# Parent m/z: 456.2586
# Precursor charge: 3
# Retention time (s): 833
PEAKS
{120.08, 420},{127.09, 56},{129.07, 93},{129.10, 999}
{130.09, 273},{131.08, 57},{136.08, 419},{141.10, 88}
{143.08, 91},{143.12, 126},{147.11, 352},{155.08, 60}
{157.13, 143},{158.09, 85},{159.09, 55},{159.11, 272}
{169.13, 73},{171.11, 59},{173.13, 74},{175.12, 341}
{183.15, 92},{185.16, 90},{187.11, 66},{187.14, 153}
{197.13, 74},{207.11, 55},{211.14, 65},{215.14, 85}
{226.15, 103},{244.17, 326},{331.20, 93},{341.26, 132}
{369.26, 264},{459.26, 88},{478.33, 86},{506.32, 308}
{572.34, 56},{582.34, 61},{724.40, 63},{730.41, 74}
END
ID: RLVHMSALGASPK - high, 99%
PTMs: none | Molecular formula: C59H103N19O16S | Mass error: -0.8 ppm | Explained intensity: 50% | Bond coverage: 8 of 12 | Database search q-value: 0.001 | Observed mass: 1365.754 Da
Ions assigned: {"y1 +K": 147.11, "y2 +P": 244.17, "y3 +S": 331.20, "y5 +GA": 459.26, "y6 +L": 572.34, "y8 +SA": 730.41, "b3 +RLV": 369.26, "b4 +H": 506.32, "y1-H2O": 129.10, "y1-NH3": 130.09, "y2-H2O": 226.15, "b2-NH3++": 127.09, "a3": 341.26, "a4": 478.33}

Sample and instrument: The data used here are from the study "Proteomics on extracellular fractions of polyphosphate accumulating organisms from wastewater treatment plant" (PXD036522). An enrichment culture of polyphosphate accumulating organisms (dominated by Ca. Accumulibacter and Dechloromonas) was grown in an anaerobic-aerobic sequencing batch reactor simulating enhanced biological phosphate removal. The carbon source was switched to uniformly 13C-labelled acetate for 32 cycles (8 days), and biomass was sampled at the end of aerobic phases to follow 13C incorporation into extracellular polymeric substance proteins and estimate protein turnover. Digestion: trypsin. Acquisition: HCD on Q Exactive.